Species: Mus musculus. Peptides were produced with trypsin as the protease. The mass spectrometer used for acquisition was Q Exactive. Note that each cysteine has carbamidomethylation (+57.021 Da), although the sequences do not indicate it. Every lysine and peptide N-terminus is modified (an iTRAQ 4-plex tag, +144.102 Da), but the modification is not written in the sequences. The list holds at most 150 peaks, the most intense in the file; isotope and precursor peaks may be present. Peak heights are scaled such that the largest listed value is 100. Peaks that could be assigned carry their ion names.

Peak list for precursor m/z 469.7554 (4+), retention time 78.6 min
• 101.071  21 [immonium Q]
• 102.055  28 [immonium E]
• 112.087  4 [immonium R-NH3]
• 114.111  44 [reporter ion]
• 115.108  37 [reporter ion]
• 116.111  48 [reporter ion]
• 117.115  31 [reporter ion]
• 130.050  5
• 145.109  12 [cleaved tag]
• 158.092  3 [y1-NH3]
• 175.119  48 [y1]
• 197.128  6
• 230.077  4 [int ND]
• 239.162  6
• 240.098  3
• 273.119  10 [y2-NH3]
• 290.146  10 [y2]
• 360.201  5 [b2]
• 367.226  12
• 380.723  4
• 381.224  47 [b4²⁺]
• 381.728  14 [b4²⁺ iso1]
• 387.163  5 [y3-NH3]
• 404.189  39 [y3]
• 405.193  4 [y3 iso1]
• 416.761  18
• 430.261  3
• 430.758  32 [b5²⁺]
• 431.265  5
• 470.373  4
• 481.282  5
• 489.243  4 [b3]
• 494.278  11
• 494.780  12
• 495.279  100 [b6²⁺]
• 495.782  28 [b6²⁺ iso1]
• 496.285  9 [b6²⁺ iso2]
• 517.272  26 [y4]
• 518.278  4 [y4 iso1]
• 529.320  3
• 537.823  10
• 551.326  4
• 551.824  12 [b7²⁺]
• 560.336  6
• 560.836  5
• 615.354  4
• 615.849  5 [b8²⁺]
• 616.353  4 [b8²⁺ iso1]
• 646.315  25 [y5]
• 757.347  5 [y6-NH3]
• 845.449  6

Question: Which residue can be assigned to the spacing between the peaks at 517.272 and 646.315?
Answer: The gap comes to 129.043. The residue that fits is glutamate (E), residue mass 129.043.

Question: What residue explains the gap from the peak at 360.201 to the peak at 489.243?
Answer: The gap equals 129.042 and corresponds to glutamate (E), which has a residue mass of 129.043.

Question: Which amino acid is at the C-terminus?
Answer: Arginine, R.

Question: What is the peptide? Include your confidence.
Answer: TNEKVELQELNDR
Est. probability: 0.99